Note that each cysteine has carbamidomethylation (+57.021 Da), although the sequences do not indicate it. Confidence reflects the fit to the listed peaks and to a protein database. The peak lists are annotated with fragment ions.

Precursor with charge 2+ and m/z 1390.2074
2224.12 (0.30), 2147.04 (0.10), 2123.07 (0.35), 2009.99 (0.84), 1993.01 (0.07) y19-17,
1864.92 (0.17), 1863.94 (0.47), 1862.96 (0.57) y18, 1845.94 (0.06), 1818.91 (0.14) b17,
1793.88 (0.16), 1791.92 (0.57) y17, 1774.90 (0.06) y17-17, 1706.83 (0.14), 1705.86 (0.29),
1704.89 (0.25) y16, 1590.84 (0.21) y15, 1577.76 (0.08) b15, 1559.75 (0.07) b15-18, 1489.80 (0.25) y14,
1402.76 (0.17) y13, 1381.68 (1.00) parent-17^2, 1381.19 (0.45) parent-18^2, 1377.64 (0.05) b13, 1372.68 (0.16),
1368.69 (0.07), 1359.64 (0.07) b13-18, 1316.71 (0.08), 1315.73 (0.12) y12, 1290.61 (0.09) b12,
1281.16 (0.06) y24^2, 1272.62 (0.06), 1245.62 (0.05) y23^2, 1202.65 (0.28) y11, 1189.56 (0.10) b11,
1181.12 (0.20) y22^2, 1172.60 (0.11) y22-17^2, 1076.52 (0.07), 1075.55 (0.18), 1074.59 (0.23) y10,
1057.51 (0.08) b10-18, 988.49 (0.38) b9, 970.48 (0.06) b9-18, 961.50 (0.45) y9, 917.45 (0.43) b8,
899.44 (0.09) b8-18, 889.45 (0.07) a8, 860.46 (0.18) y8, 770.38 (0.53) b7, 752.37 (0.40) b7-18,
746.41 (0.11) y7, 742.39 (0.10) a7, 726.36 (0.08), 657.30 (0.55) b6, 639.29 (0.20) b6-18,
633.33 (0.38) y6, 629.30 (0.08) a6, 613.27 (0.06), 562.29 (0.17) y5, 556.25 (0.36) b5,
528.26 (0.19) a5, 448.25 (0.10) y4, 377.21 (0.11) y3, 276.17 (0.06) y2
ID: FAAEHTIFASNTSSLQITNIANATTR
Confidence in the match: 99%
Not ruled out: n/a
Matched intensity: 74%; Backbone bonds with an ion: 23 of 25; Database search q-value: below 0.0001; Order taken from the database: F1-A2, T25-R26

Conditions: The analysed material came from Mus musculus. The protease here was trypsin. Fragmentation technique: HCD.